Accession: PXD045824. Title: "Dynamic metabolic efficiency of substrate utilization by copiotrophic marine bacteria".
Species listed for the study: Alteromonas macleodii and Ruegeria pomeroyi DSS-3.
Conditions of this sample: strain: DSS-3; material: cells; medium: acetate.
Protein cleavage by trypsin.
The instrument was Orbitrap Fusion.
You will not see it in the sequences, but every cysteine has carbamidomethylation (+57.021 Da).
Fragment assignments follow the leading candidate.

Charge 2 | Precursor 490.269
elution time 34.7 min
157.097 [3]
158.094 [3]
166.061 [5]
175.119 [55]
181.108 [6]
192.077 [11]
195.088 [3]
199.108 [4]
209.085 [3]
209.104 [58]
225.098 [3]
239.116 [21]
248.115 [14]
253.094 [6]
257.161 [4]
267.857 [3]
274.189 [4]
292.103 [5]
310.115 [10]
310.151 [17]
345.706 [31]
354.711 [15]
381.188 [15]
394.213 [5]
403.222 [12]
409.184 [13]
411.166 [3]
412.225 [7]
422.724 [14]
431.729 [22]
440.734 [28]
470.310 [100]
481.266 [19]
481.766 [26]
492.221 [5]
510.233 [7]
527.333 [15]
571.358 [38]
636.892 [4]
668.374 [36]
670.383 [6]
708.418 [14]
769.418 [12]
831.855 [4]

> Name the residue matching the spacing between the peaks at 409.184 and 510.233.
The observed gap, 101.049, agrees with the residue mass of threonine (T), 101.048.

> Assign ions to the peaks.
175.119  y1 +R
274.189  y2 +V
470.310  y4 +PV
571.358  y5 +T
708.418  y6 +H
354.711  y6++
412.225  y7++ +D
440.734  y8++ +G
157.097  b2 +VG
409.184  b4 +DH
510.233  b5 +T
158.094  y1-NH3
257.161  y2-NH3
345.706  y6-H2O++
403.222  y7-H2O++
431.729  y8-H2O++
492.221  b5-H2O
394.213  b8-H2O++
381.188  a4
481.266  p-H2O++
199.108  int(TP)
225.098  int(DH-CO)
239.116  int(HT)
253.094  int(DH)
310.115  int(GDH)
411.166  int(GDHT)

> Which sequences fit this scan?
VGDHTPVVR
Certainty: 0.99
Next best: none

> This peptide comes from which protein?
cytochrome-c oxidase (ctaE, Q5LNY0, Ruegeria pomeroyi), residues 68 to 76.

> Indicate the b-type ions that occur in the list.
b2, b4 and b5.

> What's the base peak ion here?
The signal at m/z 470.310 corresponds to y4, namely the last 4 residues (PVVR), charge 1+.

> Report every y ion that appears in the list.
y1, y2, y4, y5, y6, y7 and y8.